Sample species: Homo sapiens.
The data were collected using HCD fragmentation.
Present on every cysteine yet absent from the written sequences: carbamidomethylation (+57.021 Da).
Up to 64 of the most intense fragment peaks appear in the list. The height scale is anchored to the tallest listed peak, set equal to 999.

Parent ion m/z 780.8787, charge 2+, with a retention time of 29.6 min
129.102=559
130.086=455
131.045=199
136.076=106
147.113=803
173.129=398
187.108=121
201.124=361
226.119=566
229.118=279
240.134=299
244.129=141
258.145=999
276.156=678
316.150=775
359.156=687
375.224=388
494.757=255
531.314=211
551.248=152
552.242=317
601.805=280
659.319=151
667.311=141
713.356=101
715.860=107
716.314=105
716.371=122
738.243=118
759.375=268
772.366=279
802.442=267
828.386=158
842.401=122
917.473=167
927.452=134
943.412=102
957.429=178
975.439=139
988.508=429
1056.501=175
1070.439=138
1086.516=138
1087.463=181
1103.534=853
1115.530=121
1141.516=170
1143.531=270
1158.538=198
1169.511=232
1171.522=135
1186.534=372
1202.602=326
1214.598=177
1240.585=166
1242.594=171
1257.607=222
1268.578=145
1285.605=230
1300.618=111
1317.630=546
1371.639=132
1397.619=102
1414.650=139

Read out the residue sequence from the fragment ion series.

The precursor m/z of 780.8787 at charge 2+ translates to a neutral mass of 1559.743 Da.

y ladder as read from the C-terminus, with water plus a proton (19.018) as the base:
y1 147.113: +128.095 = K
y2 276.156: +129.043 = E
y3 375.224: +99.068 = V
y? 531.314: +156.090 = tentatively R, or G + V, order unknown
y? 802.442: +271.128 = tentatively D + R, order unknown
y? 917.473: +115.031 = D
y? 988.508: +71.035 = A
y? 1103.534: +115.026 = D
y? 1202.602: +99.068 = V
y? 1317.630: +115.028 = D
Final y -> MH+: 243.12 = tentatively D + K, or G + W, or R + S, order unknown

b series from the N-terminal end, starting value H+ (1.007):
b1 131.045: +130.038 = S with the terminal +43.01
b2 244.129: +113.084 = L/I
b3 359.156: +115.027 = D
b? 1087.463: +728.307 = residues left unassigned
b? 1186.534: +99.071 = V
b? 1285.605: +99.071 = V
b? 1414.650: +129.045 = E
Between the last b ion and the whole peptide (MH+ - H2O): 128.09 = K

Joining the ladders at b 1087.463 and y 531.314: 57.02 = G

Sequence with mass gaps: [Carbamyl]-SLDVDAD{271.128}GVVEK. Mass does not tell L from I, so L stands for either.

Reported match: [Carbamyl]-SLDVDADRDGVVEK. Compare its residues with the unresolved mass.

- RD: calculated 271.128, observed 271.128
Its calculated mass is 1559.743 Da, and the precursor gives 1559.743.

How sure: very strong
Fragment annotation: y1-18 at 129.10, y1-17 at 130.09, b1 at 131.05, y1 at 147.11, int(LD-28) at 201.12, b2-18 at 226.12, int(LD) at 229.12, b2 at 244.13, y2-18 at 258.15, y2 at 276.16, b3 at 359.16, y3 at 375.22, y9(2+) at 494.76, y5 at 531.31, y11(2+) at 601.81, y12(2+) at 659.32, y13(2+) at 715.86, prec-17(2+) at 772.37, y7 at 802.44, y8 at 917.47, y9 at 988.51, b10-17 at 1070.44, y10-17 at 1086.52, b10 at 1087.46, y10 at 1103.53, a11 at 1158.54, b11-17 at 1169.51, b11 at 1186.53, y11 at 1202.60, a12 at 1257.61, b12-17 at 1268.58, b12 at 1285.61, y12 at 1317.63, b13-17 at 1397.62, b13 at 1414.65